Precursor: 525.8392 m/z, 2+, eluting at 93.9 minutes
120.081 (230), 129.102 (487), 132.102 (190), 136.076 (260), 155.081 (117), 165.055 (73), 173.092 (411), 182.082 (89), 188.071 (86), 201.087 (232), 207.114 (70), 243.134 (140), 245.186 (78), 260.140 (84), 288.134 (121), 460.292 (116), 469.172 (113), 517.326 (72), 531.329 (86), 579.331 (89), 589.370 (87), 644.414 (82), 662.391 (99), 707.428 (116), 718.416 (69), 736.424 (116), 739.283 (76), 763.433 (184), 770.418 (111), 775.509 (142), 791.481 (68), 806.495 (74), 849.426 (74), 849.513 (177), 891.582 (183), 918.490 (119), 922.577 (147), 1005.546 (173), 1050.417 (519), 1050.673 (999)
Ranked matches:
1) KFFGVKVLL, secure, 99%
Modified residues: none
Calculated monoisotopic mass: 1049.6637 Da
Share of listed intensity explained: 33%
Cleavages seen: 6 of 8
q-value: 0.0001
Observed mass: 1049.664 Da
Peak labels: 1050.673 [parent] | 120.081 [Imm-F] | 132.102 [y1] | 922.577 [y8] | 775.509 [y7] | 707.428 [b6] | 460.292 [b8²⁺] | 579.331 [b5] | 245.186 [y2] | 806.495 [b7] | 517.326 [parent-NH3²⁺]

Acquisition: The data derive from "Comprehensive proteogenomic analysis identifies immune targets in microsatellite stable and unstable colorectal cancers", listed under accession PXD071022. Sample organism: Homo sapiens. Which protease was used? None; the peptides were measured undigested. Instrument used: Orbitrap Ascend.